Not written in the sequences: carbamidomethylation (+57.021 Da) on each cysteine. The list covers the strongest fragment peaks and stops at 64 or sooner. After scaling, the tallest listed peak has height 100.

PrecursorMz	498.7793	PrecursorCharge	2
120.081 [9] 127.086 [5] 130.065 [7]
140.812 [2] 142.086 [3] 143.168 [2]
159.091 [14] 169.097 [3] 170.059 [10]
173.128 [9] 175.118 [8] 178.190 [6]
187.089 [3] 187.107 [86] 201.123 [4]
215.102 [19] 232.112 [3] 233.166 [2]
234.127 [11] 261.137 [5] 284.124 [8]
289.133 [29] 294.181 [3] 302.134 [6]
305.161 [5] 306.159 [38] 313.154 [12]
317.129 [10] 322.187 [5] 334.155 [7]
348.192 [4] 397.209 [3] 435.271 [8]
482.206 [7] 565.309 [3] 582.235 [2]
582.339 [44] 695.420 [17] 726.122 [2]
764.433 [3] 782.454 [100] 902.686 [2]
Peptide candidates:
  DVSLFLFR (99%)
Mods: none | Elemental formula: C48H73N11O12 | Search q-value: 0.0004 | Measured neutral mass: 995.544 Da | Residues whose order the peaks leave open: D1-V2
Labelled peaks:
120.081 [9] [imm(F)] 127.086 [5] [unassigned] 130.065 [7] [unassigned]
140.812 [2] [unassigned] 142.086 [3] [unassigned] 143.168 [2] [unassigned]
159.091 [14] [unassigned] 169.097 [3] [unassigned] 170.059 [10] [unassigned]
173.128 [9] [internal SL-CO] 175.118 [8] [y1] 178.190 [6] [unassigned]
187.089 [3] [unassigned] 187.107 [86] [a2] 201.123 [4] [internal SL]
215.102 [19] [b2] 232.112 [3] [unassigned] 233.166 [2] [unassigned]
234.127 [11] [unassigned] 261.137 [5] [unassigned] 284.124 [8] [b3-H2O]
289.133 [29] [unassigned] 294.181 [3] [unassigned] 302.134 [6] [b3]
305.161 [5] [y2-NH3] 306.159 [38] [unassigned] 313.154 [12] [unassigned]
317.129 [10] [unassigned] 322.187 [5] [y2] 334.155 [7] [unassigned]
348.192 [4] [internal SLF] 397.209 [3] [b4-H2O] 435.271 [8] [y3]
482.206 [7] [unassigned] 565.309 [3] [y4-NH3] 582.235 [2] [unassigned]
582.339 [44] [y4] 695.420 [17] [y5] 726.122 [2] [unassigned]
764.433 [3] [unassigned] 782.454 [100] [y6] 902.686 [2] [unassigned]

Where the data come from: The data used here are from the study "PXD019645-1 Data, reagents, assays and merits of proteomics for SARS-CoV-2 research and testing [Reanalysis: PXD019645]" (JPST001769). The peptides come from proteins digested with trypsin. Instrument = Orbitrap Fusion Lumos.